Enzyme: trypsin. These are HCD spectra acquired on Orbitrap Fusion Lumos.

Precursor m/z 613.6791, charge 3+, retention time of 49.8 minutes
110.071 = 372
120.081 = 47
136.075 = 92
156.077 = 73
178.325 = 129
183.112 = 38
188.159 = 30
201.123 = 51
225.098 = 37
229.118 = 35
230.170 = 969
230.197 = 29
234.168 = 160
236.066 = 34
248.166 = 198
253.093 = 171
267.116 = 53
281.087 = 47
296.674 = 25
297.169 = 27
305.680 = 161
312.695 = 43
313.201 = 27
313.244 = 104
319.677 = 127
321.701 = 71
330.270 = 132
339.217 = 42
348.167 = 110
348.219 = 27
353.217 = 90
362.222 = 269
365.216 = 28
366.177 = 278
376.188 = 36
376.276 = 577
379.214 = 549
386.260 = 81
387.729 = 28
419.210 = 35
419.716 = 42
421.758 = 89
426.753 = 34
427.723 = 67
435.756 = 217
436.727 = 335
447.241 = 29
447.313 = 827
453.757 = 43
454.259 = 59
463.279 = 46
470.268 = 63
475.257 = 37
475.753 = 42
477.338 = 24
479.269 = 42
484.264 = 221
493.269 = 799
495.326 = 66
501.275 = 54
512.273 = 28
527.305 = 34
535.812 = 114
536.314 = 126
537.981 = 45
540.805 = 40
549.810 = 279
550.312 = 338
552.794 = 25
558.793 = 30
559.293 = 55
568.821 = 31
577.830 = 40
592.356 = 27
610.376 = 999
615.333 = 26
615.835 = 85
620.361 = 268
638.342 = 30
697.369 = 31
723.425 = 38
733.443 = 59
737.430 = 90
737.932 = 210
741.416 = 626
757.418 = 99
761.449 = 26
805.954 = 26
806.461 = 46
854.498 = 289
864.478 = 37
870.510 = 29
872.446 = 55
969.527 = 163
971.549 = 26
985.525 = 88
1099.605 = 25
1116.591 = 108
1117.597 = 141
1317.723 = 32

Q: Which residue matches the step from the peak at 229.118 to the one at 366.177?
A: Here the gap is 137.059, a match for histidine (H) with its residue mass of 137.059.

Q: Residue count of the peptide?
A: Peptide length = 11 residues.

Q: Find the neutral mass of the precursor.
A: The expression (m/z − 1.00728) × 3 evaluates to 1838.015 Da.

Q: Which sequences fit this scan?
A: LDHK[+229.1629]FDLMYAK[+229.1629]
How sure: 99%

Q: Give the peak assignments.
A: 376.276 y1; 447.313 y2; 610.376 y3; 741.416 y4; 854.498 y5; 969.527 y6; 1116.591 y7; 558.793 y7(2+); 737.430 y8(2+); 805.954 y9(2+); 229.118 b2; 366.177 b3; 723.425 b4; 362.222 b4(2+); 870.510 b5; 435.756 b5(2+); 985.525 b6; 493.269 b6(2+); 549.810 b7(2+); 615.333 b8(2+); 348.167 b3-18; 353.217 b4-18(2+); 426.753 b5-18(2+); 484.264 b6-18(2+); 540.805 b7-18(2+); 201.123 a2; 225.098 int DH-28; 253.093 int DH; 376.188 int FDL; 495.326 int HK[+229.1629]; 620.361 int K[+229.1629]FD; 733.443 int K[+229.1629]FDL; 757.418 int DHK[+229.1629]F; 110.071 imm(H); 120.081 imm(F); 136.075 imm(Y); 230.170 whole tag; 550.312 b7(2+) isotope; 806.461 y9(2+) isotope; 1117.597 y7 isotope

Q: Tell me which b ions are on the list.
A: b2, b3, b4, b5, b6, b7 and b8.

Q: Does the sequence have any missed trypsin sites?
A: 1, located after K4.

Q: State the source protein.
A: Tubulin alpha chain-like 3 (TUBAL3, A6NHL2), residues 398 to 408; number of other genes with the same peptide: 6.

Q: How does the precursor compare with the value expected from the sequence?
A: The error is -0.6 ppm, given a calculated m/z of 613.6795.